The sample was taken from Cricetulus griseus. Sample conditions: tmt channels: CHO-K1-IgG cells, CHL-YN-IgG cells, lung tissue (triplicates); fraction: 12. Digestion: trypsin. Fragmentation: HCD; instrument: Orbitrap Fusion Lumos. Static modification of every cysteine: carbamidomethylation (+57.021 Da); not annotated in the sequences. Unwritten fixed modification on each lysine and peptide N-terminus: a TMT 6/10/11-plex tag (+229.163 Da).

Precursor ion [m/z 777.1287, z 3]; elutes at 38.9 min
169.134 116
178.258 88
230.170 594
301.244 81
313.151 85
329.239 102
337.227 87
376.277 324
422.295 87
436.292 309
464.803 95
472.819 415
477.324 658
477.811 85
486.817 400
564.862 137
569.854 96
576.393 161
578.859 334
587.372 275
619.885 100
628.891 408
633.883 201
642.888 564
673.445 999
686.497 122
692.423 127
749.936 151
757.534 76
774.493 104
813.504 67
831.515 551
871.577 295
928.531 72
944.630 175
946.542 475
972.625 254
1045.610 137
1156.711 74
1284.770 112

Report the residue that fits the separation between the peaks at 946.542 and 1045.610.
Between the peaks lies a gap of 99.068, matching valine (V), for which the residue mass is 99.068.

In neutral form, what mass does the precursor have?
It is 2328.364 Da, since (m/z − 1.00728) × 3 gives that value.

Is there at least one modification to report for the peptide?
Yes. What should be reported: deamidation on N10.

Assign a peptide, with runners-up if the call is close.
VKANTPSQVN[Deamidated]GTPVTK [firm]

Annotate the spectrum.
230.170 (intact tag); 301.244 (a1); 313.151 (internal NTP); 329.239 (b1); 337.227 (y4++); 376.277 (y1); 436.292 (b4++); 477.324 (y2); 477.811 (b5-H2O++); 486.817 (b5++); 569.854 (b7-H2O++); 576.393 (y3); 578.859 (b7++); 633.883 (b8-H2O++); 642.888 (b8++); 673.445 (y4); 686.497 (b2); 692.423 (b9++); 749.936 (b10++); 757.534 (b3); 774.493 (y5); 813.504 (y6-H2O); 831.515 (y6); 871.577 (b4); 928.531 (y7-H2O); 944.630 (a5); 946.542 (y7); 972.625 (b5); 1045.610 (y8); 1156.711 (b7); 1284.770 (b8)